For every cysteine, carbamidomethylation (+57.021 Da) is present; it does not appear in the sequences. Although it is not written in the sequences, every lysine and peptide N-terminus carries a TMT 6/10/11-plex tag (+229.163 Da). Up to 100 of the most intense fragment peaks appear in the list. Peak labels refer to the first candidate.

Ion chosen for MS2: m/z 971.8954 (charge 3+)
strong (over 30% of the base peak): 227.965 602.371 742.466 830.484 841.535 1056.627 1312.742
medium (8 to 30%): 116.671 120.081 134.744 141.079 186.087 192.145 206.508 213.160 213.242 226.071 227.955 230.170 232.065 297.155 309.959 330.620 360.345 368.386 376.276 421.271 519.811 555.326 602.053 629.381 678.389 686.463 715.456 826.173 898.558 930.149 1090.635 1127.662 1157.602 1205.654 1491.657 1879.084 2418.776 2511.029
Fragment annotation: 376.276: y1, 602.371: y3, 715.456: y4, 830.484: y5, 1090.635: y7, 1205.654: y8, 629.381: b4, 742.466: b5, 841.535: b6, 898.558: b7, 1056.627: b9, 1127.662: b10, 1312.742: b12, 186.087: int(GQ), 213.160: int(IV), 120.081: Imm-F, 230.170: tag ion
Suggested sequence: TGQLIVGGTAGQIVIADFIDLPEK
Match confidence: 99%
Other possibilities: -
PTMs: only the fixed ones
Elemental formula: C127[13C]8H223N29[15N]2O39
Calculated monoisotopic mass: 2912.6629 Da
Share of listed intensity explained: 60%
Bonds covered: 13 of 23
Protein match: Lethal(2) giant larvae protein (l(2)gl, P08111)
Neutral mass: 2912.664 Da
Order not shown by the fragments: T1-L4, G8-T9, G11-Q12, I13-A16, F18-I19, P22-E23

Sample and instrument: Organism: Drosophila melanogaster. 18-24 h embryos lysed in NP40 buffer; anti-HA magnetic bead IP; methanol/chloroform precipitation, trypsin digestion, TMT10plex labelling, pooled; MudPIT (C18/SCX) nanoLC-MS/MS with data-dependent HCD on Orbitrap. The sample: material: embryos; time: 18-24 h after egg laying; extract: anti-HA immunoprecipitation; mixed conditions: BRWD3-HA IP and Oregon-R control IP, 3 replicates each. The protease used was trypsin. The spectra come from Orbitrap Fusion, and fragmentation was by HCD.